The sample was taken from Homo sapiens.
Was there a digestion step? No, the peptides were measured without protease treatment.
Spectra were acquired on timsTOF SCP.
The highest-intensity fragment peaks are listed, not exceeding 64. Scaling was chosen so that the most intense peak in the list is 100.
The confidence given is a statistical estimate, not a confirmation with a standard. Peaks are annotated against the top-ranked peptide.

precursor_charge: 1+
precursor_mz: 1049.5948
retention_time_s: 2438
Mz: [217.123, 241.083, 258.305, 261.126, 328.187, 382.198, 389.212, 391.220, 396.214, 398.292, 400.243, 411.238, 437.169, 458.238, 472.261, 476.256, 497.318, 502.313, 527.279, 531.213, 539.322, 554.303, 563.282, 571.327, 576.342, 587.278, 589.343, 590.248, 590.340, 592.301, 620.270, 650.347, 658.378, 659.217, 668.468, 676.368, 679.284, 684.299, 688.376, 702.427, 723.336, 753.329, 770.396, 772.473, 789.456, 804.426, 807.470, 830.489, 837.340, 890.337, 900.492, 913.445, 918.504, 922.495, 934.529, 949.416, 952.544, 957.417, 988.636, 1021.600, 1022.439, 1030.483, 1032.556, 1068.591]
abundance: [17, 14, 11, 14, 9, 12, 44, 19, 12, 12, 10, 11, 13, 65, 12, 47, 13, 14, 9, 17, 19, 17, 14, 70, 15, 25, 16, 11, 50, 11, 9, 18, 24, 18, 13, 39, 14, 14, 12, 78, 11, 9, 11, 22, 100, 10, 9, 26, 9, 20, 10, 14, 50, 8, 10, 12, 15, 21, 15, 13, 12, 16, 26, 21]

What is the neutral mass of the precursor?
Neutral mass = 1 × (m/z − 1.00728) = 1048.588 Da.

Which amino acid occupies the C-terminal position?
Leucine or isoleucine (L/I)

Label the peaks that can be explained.
261.126,b2
476.256,b4
571.327,b5-H2O
589.343,b5
702.427,b6
789.456,b7
900.492,b8-H2O
918.504,b8
934.529,y8-H2O
952.544,y8

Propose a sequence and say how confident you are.
PYKSILSEL (confidence 99%)

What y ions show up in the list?
y8.

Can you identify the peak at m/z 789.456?
The ion at m/z 789.456 is b7, corresponding to the first 7 residues (PYKSILS), charge 1+.

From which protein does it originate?
Xaa-Pro aminopeptidase 1 (XPNPEP1, Q9NQW7), residues 267 to 275.

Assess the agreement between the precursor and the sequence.
m/z calculated: 1049.5877. Resulting error: +6.7 ppm.